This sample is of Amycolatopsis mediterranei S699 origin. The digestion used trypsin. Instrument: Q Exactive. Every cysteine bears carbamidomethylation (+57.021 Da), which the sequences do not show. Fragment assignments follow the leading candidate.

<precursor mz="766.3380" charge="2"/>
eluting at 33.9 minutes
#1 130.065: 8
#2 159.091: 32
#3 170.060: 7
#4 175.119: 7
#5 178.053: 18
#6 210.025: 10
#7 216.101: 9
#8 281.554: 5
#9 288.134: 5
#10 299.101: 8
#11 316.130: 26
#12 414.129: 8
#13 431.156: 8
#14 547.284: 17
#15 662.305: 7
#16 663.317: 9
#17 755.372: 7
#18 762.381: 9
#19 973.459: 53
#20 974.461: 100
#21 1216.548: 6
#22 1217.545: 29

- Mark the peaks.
  159.091: immonium W | 175.119: y1 | 288.134: a2 | 316.130: b2 | 431.156: b3 | 547.284: y5 | 662.305: y6 | 973.459: y9 | 1216.548: y11

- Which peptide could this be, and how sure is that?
  WEDQPDVDATAER (prob. 99%)

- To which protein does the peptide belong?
  biotin carboxylase (RAM_21220, A0A9R0NY31), residues 1019 to 1031.

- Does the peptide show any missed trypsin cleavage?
  There are none.

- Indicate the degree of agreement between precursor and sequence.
  Since the calculated m/z is 766.3366, the error works out to +1.8 ppm.

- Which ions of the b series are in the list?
  b2 and b3.